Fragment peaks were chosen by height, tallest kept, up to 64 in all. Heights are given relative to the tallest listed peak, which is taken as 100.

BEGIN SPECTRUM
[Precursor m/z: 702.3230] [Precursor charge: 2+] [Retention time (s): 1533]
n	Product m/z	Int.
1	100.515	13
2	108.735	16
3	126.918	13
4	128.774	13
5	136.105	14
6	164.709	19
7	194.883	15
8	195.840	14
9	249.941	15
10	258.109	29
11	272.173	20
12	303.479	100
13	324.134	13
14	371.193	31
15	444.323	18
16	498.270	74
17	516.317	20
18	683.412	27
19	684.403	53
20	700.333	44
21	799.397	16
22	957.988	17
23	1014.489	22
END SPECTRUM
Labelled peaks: y2 +PR 272.173 | y4 +PE 498.270 | y6 +SD 700.333 | y7 +V 799.397 | y10 +GGT 1014.489 | b3-H2O 258.109
Interpretation: STSNGGTVSDPEPR
Estimated probability: 90%
Runners-up: nothing close
Molecular formula: C55H90N18O25; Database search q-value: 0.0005; Protein match: SH3 domain-binding glutamic acid-rich protein homolog (Sh3beta, Q9NFP5); Location: 55-68; Neutral mass: 1402.631 Da

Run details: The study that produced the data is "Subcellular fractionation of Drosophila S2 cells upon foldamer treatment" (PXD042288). Derived from Drosophila melanogaster. Recorded for this sample: material: cultured cells; medium: Schneider's Drosophila medium; time: 48 h. The sample was digested using trypsin. The fragmentation method was HCD, and the measurements were made on Q Exactive HF.